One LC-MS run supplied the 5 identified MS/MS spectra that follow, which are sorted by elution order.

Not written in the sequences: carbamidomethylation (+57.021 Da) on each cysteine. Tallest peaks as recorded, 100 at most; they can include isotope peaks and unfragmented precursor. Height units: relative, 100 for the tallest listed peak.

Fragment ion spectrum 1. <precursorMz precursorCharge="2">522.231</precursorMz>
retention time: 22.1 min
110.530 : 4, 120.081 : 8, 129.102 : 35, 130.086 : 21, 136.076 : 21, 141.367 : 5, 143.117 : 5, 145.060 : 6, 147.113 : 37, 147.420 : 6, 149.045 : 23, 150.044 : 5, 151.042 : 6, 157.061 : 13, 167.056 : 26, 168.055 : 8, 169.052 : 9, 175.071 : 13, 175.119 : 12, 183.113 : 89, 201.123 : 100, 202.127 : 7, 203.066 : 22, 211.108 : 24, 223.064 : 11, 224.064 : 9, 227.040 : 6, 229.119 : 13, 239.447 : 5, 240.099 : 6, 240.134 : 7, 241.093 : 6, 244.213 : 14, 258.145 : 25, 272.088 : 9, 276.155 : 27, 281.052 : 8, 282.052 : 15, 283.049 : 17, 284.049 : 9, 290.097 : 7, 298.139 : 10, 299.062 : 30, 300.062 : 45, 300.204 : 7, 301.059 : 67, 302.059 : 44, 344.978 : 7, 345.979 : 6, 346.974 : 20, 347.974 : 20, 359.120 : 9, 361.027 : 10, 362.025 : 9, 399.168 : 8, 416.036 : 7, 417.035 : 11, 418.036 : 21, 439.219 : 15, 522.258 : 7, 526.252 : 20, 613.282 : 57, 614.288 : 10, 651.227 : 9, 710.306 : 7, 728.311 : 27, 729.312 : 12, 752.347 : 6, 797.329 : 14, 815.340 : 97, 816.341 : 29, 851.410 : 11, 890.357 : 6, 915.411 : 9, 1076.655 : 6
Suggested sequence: EVSDSSYEK
Match confidence: high, 99%
Formula: C43H66N10O20; Bonds covered: 7 of 8; Species: Entamoeba histolytica; Order taken from the database: E1-V2
Annotation: y1-H2O (129.102); y1-NH3 (130.086); imm(Y) (136.076); y1 (147.113); int. SS-H2O (157.061); int. SS (175.071); a2 (201.123); a2 iso1 (202.127); int. SD (203.066); b2-H2O (211.108); b2 (229.119); y2-H2O (258.145); int. SDS-H2O (272.088); y2 (276.155); int. SDS (290.097); b3-H2O (298.139); y7-H2O++ (399.168); y3 (439.219); y4 (526.252); y5 (613.282); y5 iso1 (614.288); y6-H2O (710.306); y6 (728.311); y6 iso1 (729.312); y7-H2O (797.329); y7 (815.340); y7 iso1 (816.341)

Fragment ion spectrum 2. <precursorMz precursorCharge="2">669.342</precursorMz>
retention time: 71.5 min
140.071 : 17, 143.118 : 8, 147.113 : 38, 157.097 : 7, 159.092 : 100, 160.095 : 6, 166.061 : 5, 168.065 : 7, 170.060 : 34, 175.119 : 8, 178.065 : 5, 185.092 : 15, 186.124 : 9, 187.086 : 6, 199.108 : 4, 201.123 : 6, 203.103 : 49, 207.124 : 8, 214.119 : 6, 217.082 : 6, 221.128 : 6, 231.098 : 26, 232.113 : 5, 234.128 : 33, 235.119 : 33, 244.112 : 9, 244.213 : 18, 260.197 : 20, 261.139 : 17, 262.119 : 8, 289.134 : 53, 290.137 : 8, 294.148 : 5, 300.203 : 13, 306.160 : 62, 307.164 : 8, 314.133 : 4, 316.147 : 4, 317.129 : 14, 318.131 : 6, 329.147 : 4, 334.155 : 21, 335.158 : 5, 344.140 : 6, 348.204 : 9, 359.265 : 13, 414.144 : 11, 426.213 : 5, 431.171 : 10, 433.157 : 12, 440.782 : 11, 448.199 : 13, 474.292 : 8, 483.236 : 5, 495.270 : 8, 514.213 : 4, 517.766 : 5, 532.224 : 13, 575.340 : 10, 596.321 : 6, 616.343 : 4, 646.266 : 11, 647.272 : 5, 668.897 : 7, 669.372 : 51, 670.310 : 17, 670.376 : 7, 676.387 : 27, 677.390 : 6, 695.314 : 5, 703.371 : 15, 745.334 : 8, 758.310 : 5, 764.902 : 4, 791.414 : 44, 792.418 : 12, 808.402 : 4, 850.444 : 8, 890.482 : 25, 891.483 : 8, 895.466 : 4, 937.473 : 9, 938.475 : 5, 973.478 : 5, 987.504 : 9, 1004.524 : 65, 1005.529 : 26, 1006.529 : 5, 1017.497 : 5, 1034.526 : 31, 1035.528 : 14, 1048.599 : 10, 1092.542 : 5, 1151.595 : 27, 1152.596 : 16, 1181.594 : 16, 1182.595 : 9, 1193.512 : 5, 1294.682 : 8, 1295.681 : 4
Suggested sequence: WFNVDTTDVLK
Match confidence: high, 99%
Formula: C62H92N14O19; Bonds covered: 10 of 10; Species: Entamoeba histolytica; Order taken from the database: none
Annotation: y1 (147.113); imm(W) (159.092); imm(W) iso1 (160.095); y2 (260.197); a2 (306.160); a2 iso1 (307.164); b2-H2O (316.147); int. DTT (318.131); int. NVD (329.147); b2 (334.155); b2 iso1 (335.158); y3 (359.265); b3-NH3 (431.171); int. DTTD (433.157); b3 (448.199); y4 (474.292); y5 (575.340); y6 (676.387); y6 iso1 (677.390); b6-H2O (745.334); y7 (791.414); y7 iso1 (792.418); y8 (890.482); y8 iso1 (891.483); y9-NH3 (987.504); y9 (1004.524); y9 iso1 (1005.529); y9 iso2 (1006.529); y10 (1151.595); y10 iso1 (1152.596)
Apparently also in the isolation window: TETFPHLFPSFSNNQIK (3+, m/z 669.67): b2 (231.098); y5 (616.343); y6 (703.371); y7 (850.444); y8 (937.473); b8 (973.478); y9 (1034.526); y10 (1181.594); y11 (1294.682)

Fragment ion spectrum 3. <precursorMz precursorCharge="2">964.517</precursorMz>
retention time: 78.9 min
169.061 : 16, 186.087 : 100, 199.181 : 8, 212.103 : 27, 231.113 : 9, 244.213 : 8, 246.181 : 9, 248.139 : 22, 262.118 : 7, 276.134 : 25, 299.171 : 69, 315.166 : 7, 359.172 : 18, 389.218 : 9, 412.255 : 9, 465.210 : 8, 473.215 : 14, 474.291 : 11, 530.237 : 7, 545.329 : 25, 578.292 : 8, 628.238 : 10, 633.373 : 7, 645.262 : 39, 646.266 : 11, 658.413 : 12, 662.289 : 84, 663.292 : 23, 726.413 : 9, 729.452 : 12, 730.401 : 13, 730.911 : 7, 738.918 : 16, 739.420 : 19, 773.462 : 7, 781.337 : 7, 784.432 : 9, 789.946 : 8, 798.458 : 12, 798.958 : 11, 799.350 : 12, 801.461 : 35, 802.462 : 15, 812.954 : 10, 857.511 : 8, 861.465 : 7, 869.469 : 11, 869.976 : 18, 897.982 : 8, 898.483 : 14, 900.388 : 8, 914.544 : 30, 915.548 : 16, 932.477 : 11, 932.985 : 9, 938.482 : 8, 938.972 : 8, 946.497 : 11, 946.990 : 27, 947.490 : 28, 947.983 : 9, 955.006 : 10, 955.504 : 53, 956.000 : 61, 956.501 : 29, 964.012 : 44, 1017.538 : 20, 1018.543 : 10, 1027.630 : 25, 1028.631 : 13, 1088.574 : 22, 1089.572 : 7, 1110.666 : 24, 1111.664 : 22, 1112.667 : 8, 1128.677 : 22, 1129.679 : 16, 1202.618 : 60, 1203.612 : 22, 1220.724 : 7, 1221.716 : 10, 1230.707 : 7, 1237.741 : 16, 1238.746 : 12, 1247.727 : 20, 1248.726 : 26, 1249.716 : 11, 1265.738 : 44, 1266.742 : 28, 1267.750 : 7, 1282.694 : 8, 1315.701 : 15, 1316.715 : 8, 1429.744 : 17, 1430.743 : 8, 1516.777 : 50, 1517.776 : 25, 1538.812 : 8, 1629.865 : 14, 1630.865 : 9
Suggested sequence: GQIISNINACQAIADIVK
Match confidence: high, 99%
Formula: C82H142N24O27S; Bonds covered: 14 of 17; Order taken from the database: G1-Q2, D15-I16, V17-K18
Annotation: b2-NH3 (169.061); b2 (186.087); y2 (246.181); b3 (299.171); int. ISN (315.166); b4 (412.255); int. CQAI (473.215); y4 (474.291); y5 (545.329); y6 (658.413); b7 (726.413); y7 (729.452); y8 (857.511); parent-H2O++ (955.504); parent-H2O++ iso1 (956.000); parent-H2O++ iso2 (956.501); y9 (1017.538); y9 iso1 (1018.543); y10 (1088.574); y10 iso1 (1089.572); y11 (1202.618); y11 iso1 (1203.612); y12 (1315.701); y12 iso1 (1316.715); y13 (1429.744); y13 iso1 (1430.743); y14 (1516.777); y14 iso1 (1517.776); y15 (1629.865); y15 iso1 (1630.865)

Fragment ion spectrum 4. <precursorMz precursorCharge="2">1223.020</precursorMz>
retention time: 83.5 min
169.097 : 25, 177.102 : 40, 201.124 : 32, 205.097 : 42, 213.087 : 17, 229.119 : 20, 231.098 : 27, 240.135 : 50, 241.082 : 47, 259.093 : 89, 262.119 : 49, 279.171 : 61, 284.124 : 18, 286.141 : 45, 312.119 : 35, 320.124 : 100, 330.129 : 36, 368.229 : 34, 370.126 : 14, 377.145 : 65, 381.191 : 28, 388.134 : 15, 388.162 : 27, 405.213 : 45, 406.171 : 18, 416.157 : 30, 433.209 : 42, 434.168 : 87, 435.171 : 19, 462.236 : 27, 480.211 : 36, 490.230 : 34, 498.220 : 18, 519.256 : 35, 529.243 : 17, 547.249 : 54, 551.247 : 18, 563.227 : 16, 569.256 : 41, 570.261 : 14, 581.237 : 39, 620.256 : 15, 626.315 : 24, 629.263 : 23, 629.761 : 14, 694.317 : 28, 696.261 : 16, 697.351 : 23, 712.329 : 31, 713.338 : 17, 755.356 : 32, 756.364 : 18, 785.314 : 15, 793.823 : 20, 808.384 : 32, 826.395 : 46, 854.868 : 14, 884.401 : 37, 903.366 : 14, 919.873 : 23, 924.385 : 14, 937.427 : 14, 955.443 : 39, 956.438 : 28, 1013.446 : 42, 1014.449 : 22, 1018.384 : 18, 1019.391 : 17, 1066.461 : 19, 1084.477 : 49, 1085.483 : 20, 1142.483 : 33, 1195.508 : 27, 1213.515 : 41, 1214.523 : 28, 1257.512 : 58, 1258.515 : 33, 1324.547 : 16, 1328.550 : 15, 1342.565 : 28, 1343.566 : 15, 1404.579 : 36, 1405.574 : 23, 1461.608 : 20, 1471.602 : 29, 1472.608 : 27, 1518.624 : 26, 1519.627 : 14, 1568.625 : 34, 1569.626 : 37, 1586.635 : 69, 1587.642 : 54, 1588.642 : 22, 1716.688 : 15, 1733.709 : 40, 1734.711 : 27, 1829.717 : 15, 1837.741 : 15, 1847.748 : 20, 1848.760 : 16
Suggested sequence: EEAPAAKEEEEEEDFGGFGDLF
Match confidence: high, 99%
Formula: C107H149N23O43; Bonds covered: 15 of 21; Species: Entamoeba histolytica; Order taken from the database: P4-A5, F18-D20, L21-F22
Annotation: int. AP (169.097); int. FG-CO (177.102); int. DL-CO (201.124); int. FG (205.097); int. DL (229.119); a2 (231.098); int. APA (240.135); b2-H2O (241.082); b2 (259.093); int. FGG (262.119); y2 (279.171); int. GDL (286.141); b3-H2O (312.119); int. DFG (320.124); b3 (330.129); int. PAAK (368.229); int. EEE-H2O (370.126); int. DFGG (377.145); int. EEE (388.134); y4-H2O (433.209); b5-H2O (480.211); b5 (498.220); b6-H2O (551.247); b6 (569.256); b6 iso1 (570.261); int. PAAKEE (626.315); y7-H2O (694.317); b7 (697.351); y7 (712.329); y7 iso1 (713.338); b14-NH3++ (785.314); b14++ (793.823); b8-H2O (808.384); b8 (826.395); b17++ (924.385); b9-H2O (937.427); b9 (955.443); b9 iso1 (956.438); b10-H2O (1066.461); b10 (1084.477); b10 iso1 (1085.483); b11-H2O (1195.508); b11 (1213.515); b11 iso1 (1214.523); b12-H2O (1324.547); b12 (1342.565); b12 iso1 (1343.566); b13 (1471.602); b13 iso1 (1472.608); b14-H2O (1568.625); b14-NH3 (1569.626); b14 (1586.635); b14 iso1 (1587.642); b14 iso2 (1588.642); b15-NH3 (1716.688); b15 (1733.709); b15 iso1 (1734.711); b17-H2O (1829.717); b17 (1847.748); b17 iso1 (1848.760)

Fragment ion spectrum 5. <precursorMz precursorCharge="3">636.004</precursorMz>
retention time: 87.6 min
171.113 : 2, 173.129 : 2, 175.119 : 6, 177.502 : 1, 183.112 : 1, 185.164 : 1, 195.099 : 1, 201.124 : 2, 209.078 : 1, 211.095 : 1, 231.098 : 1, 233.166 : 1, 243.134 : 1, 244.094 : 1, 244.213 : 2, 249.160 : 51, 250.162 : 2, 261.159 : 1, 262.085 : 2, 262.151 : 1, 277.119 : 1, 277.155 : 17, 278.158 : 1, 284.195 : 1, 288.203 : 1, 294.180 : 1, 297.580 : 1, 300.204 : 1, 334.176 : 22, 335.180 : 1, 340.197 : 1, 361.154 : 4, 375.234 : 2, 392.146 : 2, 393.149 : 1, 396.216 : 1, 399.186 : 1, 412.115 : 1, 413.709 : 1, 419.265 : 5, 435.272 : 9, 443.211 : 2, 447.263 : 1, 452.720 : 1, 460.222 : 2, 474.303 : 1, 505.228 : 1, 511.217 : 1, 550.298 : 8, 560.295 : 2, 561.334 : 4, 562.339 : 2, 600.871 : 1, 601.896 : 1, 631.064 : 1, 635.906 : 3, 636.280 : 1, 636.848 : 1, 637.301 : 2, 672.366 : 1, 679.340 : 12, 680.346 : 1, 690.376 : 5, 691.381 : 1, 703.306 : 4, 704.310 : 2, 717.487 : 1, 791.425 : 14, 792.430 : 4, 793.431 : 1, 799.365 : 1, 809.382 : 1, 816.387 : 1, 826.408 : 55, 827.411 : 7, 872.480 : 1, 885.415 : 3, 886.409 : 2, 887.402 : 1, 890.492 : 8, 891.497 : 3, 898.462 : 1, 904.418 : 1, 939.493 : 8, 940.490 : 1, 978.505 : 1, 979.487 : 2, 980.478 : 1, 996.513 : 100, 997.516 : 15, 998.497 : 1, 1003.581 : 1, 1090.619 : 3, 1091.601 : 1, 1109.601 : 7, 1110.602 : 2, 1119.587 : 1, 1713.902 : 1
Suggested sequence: M(+15.99)NVVNELSIVTESVLSR
Match confidence: high, 99%
Formula: C80H140N22O29S; Bonds covered: 14 of 16; Species: Entamoeba histolytica; Order taken from the database: M1-N2, N5-E6
Annotation: y1 (175.119); b2 (262.085); y2 (262.151); b3 (361.154); y3 (375.234); y7++ (396.216); b4 (460.222); y4 (474.303); y5 (561.334); y5 iso1 (562.339); y6-H2O (672.366); y6 (690.376); y6 iso1 (691.381); b6 (703.306); b6 iso1 (704.310); y7 (791.425); y7 iso1 (792.430); y7 iso2 (793.431); b7-NH3 (799.365); b7 (816.387); y8-H2O (872.480); b8-H2O (885.415); y8 (890.492); y8 iso1 (891.497); b9-H2O (998.497); y9 (1003.581)
Apparently also in the isolation window: YLGIFEDFLR (2+, m/z 636.84): b2 (277.155); y2 (288.203); b3 (334.176); y3 (435.272); b4 (447.263); y4 (550.298); y5 (679.340); y6 (826.408); y7 (939.493); y8 (996.513); y9 (1109.601)

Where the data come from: Species sampled: Entamoeba histolytica HM-1:IMSS. DSP crosslinking, anti-HA agarose immunoprecipitation, HA-peptide elution; SP3 cleanup, reduction/alkylation, on-bead trypsin digestion; nanoLC C18 reverse-phase, Orbitrap Fusion Lumos DDA with HCD; Mascot/Scaffold search. Conditions of this sample: strain: HM-1:IMSS; material: trophozoites; genotype: HA-EhRacM overexpression; treatment: DSP crosslinking; medium: BIS medium; extract: anti-HA co-immunoprecipitation eluate. Digestion: trypsin. Recorded on Orbitrap Fusion Lumos.